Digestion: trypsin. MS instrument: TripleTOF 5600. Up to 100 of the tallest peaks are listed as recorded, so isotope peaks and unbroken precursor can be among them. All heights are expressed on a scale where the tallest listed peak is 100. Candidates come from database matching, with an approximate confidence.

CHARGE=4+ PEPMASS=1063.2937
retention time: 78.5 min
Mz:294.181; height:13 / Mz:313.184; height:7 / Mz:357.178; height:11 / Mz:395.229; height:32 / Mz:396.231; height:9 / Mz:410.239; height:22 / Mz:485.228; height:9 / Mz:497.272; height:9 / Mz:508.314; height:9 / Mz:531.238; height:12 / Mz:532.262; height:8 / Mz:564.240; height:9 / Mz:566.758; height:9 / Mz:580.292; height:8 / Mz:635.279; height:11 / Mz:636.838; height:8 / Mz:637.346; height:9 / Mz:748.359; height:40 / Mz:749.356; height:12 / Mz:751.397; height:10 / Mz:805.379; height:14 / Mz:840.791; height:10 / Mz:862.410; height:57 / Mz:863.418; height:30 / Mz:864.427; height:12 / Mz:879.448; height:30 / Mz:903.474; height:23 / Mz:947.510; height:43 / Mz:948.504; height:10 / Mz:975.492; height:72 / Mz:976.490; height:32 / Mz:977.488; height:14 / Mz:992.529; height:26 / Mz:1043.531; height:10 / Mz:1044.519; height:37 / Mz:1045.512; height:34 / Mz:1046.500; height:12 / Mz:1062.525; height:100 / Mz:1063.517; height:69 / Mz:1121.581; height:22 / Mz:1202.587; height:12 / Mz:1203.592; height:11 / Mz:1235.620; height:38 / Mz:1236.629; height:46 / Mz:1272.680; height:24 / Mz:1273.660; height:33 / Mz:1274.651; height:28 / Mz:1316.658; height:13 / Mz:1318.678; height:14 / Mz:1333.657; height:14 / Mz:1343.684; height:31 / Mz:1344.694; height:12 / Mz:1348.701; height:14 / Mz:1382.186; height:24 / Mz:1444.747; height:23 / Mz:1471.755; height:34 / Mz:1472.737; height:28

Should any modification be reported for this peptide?
The answer is no.

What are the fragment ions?
y2 = 294.181, y3 = 395.229, y4 = 508.314, y5 = 637.346, y8^2+ = 497.272, y10 = 1236.629, y22^2+ = 1333.657, b4 = 564.240, b5 = 635.279, b6 = 748.359, b7 = 805.379, b8 = 862.410, b9 = 975.492, b11^2+ = 580.292, b12 = 1272.680, b12^2+ = 636.838, b13 = 1343.684, b24^2+ = 1318.678, b24^3+ = 879.448, b28^3+ = 1043.531, b10-H2O = 1044.519, internal NLE = 357.178, y3 iso1 = 396.231, b6 iso1 = 749.356, b8 iso1 = 863.418, b8 iso2 = 864.427, b9 iso1 = 976.490, b9 iso2 = 977.488, b13 iso1 = 1344.694

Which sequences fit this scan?
DRYEAIGGISPLAKITEEQAHNLEQHLNEIQDEITFK
How sure: fairly high, 95%
Other candidates: n/a

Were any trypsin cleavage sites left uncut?
The missed-cleavage count is 2, with no cut after R2 and K14.

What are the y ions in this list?
y2, y3, y4, y5, y8, y10 and y22.

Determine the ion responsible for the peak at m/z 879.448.
The peak at m/z 879.448 comes from b24^3+, that is, the first 24 residues (DRYEAIGGISPLAKITEEQAHNLE), charge 3+.

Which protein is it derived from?
Coproporphyrin III ferrochelatase (hemH, A0A165B4I8), residues 45 to 81; it is shared, with other genes numbering 1.